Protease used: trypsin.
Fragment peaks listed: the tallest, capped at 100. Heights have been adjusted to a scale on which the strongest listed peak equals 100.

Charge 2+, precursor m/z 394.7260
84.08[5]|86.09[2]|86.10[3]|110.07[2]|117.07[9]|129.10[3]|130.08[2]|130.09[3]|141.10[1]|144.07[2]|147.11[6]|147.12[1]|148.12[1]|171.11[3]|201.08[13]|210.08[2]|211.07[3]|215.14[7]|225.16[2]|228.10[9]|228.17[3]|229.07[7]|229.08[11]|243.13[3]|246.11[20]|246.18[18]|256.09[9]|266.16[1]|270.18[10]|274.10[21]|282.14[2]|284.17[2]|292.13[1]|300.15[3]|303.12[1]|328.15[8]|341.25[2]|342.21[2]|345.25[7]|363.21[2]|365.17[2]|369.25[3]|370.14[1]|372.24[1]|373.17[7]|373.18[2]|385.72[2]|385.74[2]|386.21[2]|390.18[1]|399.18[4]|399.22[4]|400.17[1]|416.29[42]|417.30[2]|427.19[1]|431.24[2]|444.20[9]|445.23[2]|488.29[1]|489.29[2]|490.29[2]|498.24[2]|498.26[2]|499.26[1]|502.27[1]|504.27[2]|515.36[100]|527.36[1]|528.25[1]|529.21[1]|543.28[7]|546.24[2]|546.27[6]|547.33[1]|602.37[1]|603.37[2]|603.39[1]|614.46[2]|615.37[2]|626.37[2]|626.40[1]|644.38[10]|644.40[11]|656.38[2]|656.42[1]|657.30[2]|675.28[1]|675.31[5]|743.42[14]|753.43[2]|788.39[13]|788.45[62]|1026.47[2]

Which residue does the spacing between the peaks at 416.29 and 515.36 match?
gap=99.07; residue=valine (V); residue mass=99.07

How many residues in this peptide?
It contains 7 residues.

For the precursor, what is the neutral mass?
787.437 Da, where the mass equals 2 times (m/z − 1.00728).

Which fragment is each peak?
246.18 y2 +VK, 345.25 y3 +V, 416.29 y4 +A, 515.36 y5 +V, 644.40 y6 +E, 274.10 b2 +[Carbamidomethyl]-SE, 373.17 b3 +V, 444.20 b4 +A, 543.28 b5 +V, 129.10 y1-18, 626.37 y6-18, 256.09 b2-18, 117.07 a1, 246.11 a2, 385.72 p-18(2+), 386.21 p-17(2+), 788.45 p, 270.18 int VAV, 369.25 int VAVV, 399.22 int EVAV

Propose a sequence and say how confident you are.
[Carbamidomethyl]-SEVAVVK
ID confidence: 85%

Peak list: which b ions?
b2, b3, b4 and b5.

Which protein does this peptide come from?
Uncharacterized protein (EC574_06090, A0A2T6NZS9, Helicobacter pylori), residues 137 to 143 (not unique: other genes encoding it, 25).

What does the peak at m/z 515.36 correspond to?
m/z 515.36 is identified as y5, representing the last 5 residues (VAVVK), charge 1+.